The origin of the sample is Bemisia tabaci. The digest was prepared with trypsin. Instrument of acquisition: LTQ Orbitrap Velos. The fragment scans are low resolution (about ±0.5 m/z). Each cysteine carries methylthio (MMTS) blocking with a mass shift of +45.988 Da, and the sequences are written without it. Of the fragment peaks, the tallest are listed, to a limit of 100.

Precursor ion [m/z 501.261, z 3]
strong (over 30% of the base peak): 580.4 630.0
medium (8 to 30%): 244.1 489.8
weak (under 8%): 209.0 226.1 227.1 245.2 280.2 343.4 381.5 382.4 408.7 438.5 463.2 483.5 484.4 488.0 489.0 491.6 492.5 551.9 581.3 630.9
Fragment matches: 226.1 is b2-H2O; 227.1 is b2-NH3; 244.1 is b2; 343.4 is b3; 438.5 is y7²⁺; 488.0 is y8²⁺; 551.9 is y9²⁺; 580.4 is y10²⁺; 630.0 is y11²⁺
Sequences that fit:
- DQVGQVNPPKYEK	almost certain
Chemical formula: C66H104N18O22; From protein: Myosin heavy chain, muscle (BEMITA_LOCUS1370, A0A9P0A0Z4); Taxon: Bemisia tabaci; Observed mass: 1500.761 Da; Order not shown by the fragments: D1-Q2, N7-K13